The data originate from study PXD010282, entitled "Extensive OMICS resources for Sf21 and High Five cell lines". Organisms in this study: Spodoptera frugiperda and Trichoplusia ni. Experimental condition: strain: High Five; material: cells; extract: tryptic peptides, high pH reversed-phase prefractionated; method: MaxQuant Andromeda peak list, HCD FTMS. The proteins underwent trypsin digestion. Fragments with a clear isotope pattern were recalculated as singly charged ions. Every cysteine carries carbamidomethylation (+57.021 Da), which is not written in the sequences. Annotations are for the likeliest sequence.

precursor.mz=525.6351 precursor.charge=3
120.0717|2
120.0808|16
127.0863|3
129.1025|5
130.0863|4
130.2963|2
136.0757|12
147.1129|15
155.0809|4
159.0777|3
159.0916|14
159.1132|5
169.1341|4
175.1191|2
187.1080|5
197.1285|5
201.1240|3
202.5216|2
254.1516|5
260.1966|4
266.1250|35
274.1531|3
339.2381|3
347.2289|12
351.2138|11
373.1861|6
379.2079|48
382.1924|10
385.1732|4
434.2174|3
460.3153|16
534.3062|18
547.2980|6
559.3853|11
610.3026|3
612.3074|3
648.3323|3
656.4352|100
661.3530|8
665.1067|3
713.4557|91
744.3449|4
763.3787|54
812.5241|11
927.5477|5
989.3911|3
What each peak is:
- y1+, 147.1129
- y2+, 260.1966
- y3+, 347.2289
- y4+, 460.3153
- y5+, 559.3853
- y6+, 656.4352
- y7+, 713.4557
- y8+, 812.5241
- y9+, 927.5477
- b3+, 266.1250
- b4+, 379.2079
- b6+, 547.2980
- b6++, 274.1531
- b8+, 763.3787
- b8++, 382.1924
- y1-H2O+, 129.1025
- y1-NH3+, 130.0863
- b8-H2O++, 373.1861
- a4+, 351.2138
- internal-GP-CO, 127.0863
- internal-GP, 155.0809
- internal-PV-CO, 169.1341
- internal-PV, 197.1285
- internal-IS, 201.1240
- internal-VGP, 254.1516
- internal-PATD, 385.1732
Proposed peptides:
- AGHIPATDVGPVISIK, probability 99%
Modifications: none; Elemental formula: C71H119N19O21; Monoisotopic mass: 1573.8828 Da; Share of listed intensity explained: 80%; Bond coverage: 12 of 15; Protein match: Probable methylmalonate-semialdehyde/malonate-semialdehyde dehydrogenase [acylating], mitochondrial (LOC113496236, A0A7E5VSR9); Position in protein: 335-350; Species: Trichoplusia ni; Peptide ends: one end was not made by the enzyme